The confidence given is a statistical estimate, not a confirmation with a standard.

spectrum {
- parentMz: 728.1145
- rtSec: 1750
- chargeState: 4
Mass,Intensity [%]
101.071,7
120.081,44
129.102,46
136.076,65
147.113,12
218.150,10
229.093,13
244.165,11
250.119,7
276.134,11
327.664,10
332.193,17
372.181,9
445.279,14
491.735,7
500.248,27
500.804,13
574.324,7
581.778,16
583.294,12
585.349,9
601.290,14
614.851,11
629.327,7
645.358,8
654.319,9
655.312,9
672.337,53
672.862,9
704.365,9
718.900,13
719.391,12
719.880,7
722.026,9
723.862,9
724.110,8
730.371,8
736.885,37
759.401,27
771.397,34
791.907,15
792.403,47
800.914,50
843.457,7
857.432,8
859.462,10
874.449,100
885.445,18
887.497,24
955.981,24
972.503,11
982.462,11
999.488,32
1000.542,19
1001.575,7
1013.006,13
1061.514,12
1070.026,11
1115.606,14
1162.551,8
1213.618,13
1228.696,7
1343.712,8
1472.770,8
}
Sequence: KNEQTAVNNYFQEDLDIKNAEINAK
ID confidence: 99%
Alternative assignments: nothing close
Error: +3.0 ppm | Explained intensity: 81% | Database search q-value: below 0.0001 | Protein match: Amidinotransferase (Celly_2178, F0RF24) | Residues: 17-41 | Precursor neutral mass: 2908.429 Da
Identified fragments: 101.071 Q immonium, 120.081 F immonium, 129.102 y1-H2O, 136.076 Y immonium, 147.113 y1, 218.150 y2, 229.093 int(NN), 276.134 int(FQ), 327.664 b6-H2O^2, 332.193 y3, 445.279 y4, 491.735 b9-NH3^2, 500.248 b4, 574.324 y5, 581.778 b10^2, 601.290 b5, 614.851 y11^2, 645.358 y6, 654.319 b6-H2O, 655.312 b11^2, 672.337 b6, 723.862 prec-NH3^4, 724.110 prec-NH3^4 isotope, 736.885 y13^2, 759.401 y7, 771.397 b7, 791.907 y14-H2O^2, 792.403 y14-NH3^2, 800.914 y14^2, 874.449 y15^2, 885.445 b8, 887.497 y8, 955.981 y16^2, 982.462 b9-NH3, 999.488 b9, 1013.006 y17^2, 1061.514 y18-NH3^2, 1070.026 y18^2, 1115.606 y10, 1162.551 b10, 1228.696 y11, 1343.712 y12, 1472.770 y13

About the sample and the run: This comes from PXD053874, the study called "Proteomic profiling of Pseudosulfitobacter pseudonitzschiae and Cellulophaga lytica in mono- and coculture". Species in the dataset: Cellulophaga lytica and Pseudosulfitobacter pseudonitzschiae. Conditions of this sample: material: cells from agar colonies; medium: RMAR agar (1.2% agar). The peptides result from digestion with trypsin. The mass spectrometer used was Orbitrap Exploris 480, with HCD as the fragmentation method.